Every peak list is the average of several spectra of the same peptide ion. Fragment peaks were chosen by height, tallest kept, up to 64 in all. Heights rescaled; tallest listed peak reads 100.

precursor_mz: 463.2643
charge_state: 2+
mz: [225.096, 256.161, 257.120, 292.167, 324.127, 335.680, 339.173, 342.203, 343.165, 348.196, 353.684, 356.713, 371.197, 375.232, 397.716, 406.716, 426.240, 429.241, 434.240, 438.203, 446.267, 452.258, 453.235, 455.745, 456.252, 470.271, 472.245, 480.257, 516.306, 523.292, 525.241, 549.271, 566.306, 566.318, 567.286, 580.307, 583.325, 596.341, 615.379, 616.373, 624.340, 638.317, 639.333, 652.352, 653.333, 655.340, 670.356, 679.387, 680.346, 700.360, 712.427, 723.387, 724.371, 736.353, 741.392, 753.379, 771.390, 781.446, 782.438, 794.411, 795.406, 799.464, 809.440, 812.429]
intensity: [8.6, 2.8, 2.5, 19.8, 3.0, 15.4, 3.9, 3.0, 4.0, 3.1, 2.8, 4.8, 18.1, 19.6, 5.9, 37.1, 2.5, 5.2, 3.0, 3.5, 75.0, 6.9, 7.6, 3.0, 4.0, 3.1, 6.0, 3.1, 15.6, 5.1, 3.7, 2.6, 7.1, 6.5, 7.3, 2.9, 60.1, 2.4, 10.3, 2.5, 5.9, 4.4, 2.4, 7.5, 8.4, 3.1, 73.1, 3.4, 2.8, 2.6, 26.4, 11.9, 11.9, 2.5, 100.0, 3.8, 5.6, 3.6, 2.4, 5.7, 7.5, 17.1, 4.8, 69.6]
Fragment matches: internal SH = 225.096, b3+ = 256.161, y5++ = 292.167, y6++ = 335.680, y7++ = 371.197, y3+ = 375.232, y8-H2O++ = 397.716, y8++ = 406.716, y4-NH3+ = 429.241, y4+ = 446.267, a5+ = 452.258, b5+ = 480.257, y5-NH3+ = 566.306, y5+ = 583.325, b7+ = 638.317, y6-H2O+ = 652.352, y6-NH3+ = 653.333, y6+ = 670.356, y7-H2O+ = 723.387, y7-NH3+ = 724.371, y7+ = 741.392, y8-H2O+ = 794.411, y8-NH3+ = 795.406, y8+ = 812.429
Best hit: LAASHASLR - 99%
Calculated mass: 924.5141 Da | Explained intensity: 74% | Bond coverage: 7 of 8

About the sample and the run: The sample originates from Zea mays. Dissociation method: CID.